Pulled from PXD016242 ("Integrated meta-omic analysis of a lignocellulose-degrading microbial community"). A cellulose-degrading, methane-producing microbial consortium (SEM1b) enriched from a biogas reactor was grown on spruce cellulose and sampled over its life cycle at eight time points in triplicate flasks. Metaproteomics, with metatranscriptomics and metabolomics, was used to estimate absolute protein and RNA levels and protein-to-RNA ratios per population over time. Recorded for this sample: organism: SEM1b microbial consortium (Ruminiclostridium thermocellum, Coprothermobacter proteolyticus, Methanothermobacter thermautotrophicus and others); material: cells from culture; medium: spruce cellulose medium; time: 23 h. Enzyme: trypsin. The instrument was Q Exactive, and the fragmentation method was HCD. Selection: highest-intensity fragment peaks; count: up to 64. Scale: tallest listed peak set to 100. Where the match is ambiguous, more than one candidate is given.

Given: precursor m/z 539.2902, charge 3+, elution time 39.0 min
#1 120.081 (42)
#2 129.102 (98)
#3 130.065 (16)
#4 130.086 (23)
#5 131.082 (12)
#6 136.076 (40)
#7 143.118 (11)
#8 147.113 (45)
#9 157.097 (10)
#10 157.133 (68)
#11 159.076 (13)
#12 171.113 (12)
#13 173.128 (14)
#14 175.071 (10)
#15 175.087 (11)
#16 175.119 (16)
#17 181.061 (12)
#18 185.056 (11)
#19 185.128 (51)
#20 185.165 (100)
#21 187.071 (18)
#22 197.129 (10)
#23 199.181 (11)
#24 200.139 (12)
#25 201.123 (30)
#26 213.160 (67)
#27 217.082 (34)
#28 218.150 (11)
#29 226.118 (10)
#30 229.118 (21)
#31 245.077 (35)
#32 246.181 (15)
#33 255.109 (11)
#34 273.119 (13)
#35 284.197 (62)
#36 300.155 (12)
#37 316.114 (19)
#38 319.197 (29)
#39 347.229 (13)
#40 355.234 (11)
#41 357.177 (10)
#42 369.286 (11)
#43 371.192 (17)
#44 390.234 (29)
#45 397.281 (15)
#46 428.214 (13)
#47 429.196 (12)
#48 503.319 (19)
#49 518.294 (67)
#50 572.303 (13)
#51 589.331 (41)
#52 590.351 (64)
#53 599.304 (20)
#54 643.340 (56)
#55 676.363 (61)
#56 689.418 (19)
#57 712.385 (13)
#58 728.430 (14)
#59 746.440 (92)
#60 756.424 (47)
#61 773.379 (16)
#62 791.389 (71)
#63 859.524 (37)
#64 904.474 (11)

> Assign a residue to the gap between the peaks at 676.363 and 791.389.
The gap is 115.026, which matches aspartate (D), residue mass 115.027.

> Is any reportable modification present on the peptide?
Modifications to report: none.

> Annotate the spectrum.
147.113: y1+ +K; 246.181: y2+ +V; 347.229: y3+ +T; 518.294: y5+ +GN; 589.331: y6+ +A; 676.363: y7+ +S; 791.389: y8+ +D; 904.474: y9+ +L; 213.160: b2+ +VI; 284.197: b3+ +A; 397.281: b4+ +I; 712.385: b7+ +ADE; 129.102: y1-H2O+; 130.086: y1-NH3+; 572.303: y6-NH3+; 773.379: y8-H2O+; 185.165: a2+; 369.286: a4+; 255.109: int GNT-H2O; 273.119: int GNT; 300.155: int IAD; 316.114: int ADE; 371.192: int AIAD; 429.196: int IADE

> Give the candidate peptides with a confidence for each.
VIAIADELDSAGNTVK (prob. 0.99)

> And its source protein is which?
K(+)-insensitive pyrophosphate-energized proton pump (hppA, A3DFC7, Acetivibrio thermocellus), residues 449 to 464.

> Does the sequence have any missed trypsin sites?
There are none.